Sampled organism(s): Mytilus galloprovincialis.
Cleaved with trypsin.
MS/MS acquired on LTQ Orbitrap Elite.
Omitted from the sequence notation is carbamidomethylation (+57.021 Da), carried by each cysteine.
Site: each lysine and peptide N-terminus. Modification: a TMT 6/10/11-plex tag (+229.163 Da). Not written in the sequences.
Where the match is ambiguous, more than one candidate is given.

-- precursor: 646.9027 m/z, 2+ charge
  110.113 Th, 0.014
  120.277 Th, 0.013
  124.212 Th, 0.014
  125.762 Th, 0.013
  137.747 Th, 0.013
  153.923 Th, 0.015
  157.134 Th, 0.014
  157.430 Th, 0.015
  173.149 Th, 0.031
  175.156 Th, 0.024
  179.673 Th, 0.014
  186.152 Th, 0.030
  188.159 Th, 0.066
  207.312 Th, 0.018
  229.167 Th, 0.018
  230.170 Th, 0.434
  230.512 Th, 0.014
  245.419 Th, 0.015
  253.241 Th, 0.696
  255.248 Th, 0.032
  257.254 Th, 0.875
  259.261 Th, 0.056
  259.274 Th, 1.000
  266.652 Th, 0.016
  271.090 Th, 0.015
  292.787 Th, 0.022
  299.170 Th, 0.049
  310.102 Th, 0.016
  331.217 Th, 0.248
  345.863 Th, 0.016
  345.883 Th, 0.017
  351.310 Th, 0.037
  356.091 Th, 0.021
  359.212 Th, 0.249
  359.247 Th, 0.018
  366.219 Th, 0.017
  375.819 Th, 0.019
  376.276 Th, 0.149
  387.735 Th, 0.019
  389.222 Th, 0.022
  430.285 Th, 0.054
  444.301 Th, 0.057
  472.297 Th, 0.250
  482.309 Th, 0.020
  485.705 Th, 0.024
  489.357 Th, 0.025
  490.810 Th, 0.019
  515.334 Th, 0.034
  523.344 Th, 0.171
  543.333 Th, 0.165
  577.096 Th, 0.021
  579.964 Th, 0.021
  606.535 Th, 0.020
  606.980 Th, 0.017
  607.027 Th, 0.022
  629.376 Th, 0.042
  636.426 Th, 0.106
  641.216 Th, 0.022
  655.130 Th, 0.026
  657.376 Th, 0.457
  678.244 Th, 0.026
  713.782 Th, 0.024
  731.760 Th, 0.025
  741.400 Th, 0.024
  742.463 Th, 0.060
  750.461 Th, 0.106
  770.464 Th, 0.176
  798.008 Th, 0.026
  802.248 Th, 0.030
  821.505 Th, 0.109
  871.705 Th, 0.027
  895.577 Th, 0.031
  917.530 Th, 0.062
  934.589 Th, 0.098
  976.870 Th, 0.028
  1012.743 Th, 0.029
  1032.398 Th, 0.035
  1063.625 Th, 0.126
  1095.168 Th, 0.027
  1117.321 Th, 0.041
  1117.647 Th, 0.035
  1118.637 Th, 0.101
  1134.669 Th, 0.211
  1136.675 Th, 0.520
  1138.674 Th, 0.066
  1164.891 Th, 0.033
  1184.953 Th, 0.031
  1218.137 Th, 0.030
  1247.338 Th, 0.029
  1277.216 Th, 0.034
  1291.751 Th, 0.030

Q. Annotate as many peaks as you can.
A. 376.28: y1 +K; 523.34: y2 +F; 636.43: y3 +I; 821.51: y5 +AN; 934.59: y6 +L; 359.21: b1 +E; 472.30: b2 +L; 543.33: b3 +A; 657.38: b4 +N; 770.46: b5 +I; 917.53: b6 +F; 359.25: y1-NH3; 331.22: a1; 444.30: a2; 515.33: a3; 742.46: a5; 299.17: internal LAN; 230.17: intact tag

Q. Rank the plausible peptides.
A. ELANIFK
Probability correct: 0.99
Lower-ranked matches: none

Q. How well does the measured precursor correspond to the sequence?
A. With a calculated m/z of 646.9026, the error comes to +0.2 ppm.

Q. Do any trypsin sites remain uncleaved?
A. No, none.

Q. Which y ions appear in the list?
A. y1, y2, y3, y5 and y6.

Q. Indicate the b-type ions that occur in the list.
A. b1, b2, b3, b4, b5 and b6.